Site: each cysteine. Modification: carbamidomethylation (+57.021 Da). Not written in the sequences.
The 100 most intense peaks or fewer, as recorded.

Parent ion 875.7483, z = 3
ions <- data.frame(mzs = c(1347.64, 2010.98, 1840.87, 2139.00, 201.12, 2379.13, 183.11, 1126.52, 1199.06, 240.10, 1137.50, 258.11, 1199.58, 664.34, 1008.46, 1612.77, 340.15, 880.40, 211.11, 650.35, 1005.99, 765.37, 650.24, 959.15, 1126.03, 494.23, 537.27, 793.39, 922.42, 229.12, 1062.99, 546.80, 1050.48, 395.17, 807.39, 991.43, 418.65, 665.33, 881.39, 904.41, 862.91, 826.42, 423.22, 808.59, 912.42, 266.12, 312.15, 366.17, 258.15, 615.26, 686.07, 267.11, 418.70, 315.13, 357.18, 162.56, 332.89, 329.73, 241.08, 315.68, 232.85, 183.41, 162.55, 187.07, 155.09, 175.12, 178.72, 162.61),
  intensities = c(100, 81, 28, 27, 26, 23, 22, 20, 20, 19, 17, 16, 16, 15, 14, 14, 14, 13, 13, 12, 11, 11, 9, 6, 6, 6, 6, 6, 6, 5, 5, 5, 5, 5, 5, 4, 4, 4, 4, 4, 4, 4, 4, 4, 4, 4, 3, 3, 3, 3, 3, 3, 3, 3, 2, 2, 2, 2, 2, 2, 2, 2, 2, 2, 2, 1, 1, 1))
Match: EVEQEGLVEHQPLEQDDLNFEK
Match confidence: 99%
Runners-up: nothing close
Error: -0.4 ppm
Bond coverage: 12 of 21
Precursor neutral mass: 2624.223 Da
Order taken from the database: E1-V2, E3-E5, G6-L7, V8-E9, H10-Q11, P12-L13, F20-K22
Explained peaks:
y3: 423.22
y4: 537.27
y5: 650.35
y6: 765.37
y7: 880.40
y8: 1008.46
y9: 1137.50
y11: 1347.64
y13: 1612.77
y15: 1840.87
y17: 2010.98
y17²⁺: 1005.99
y20²⁺: 1199.06
b2: 229.12
b5: 615.26
y2-H2O: 258.15
y8-NH3: 991.43
y15-NH3²⁺: 912.42
y19-NH3²⁺: 1126.03
y20-H2O: 2379.13
b2-H2O: 211.11
b3-H2O: 340.15
b16-NH3²⁺: 922.42
a2: 201.12
internal-EG: 187.07
internal-EQ-H2O: 240.10
internal-EQ: 258.11
internal-HQ: 266.12
internal-EH: 267.11
internal-QEG: 315.13
internal-VEQ: 357.18
internal-VEH: 366.17
internal-EHQ: 395.17
internal-VEHQ: 494.23

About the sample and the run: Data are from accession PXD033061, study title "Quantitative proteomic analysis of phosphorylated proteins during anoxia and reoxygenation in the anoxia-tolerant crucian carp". The specimen is from Carassius carassius. Recorded for this sample: material: brain; extract: phosphopeptides (TiO2 enrichment). Proteins were cut into peptides with trypsin. Spectrometer: Q Exactive.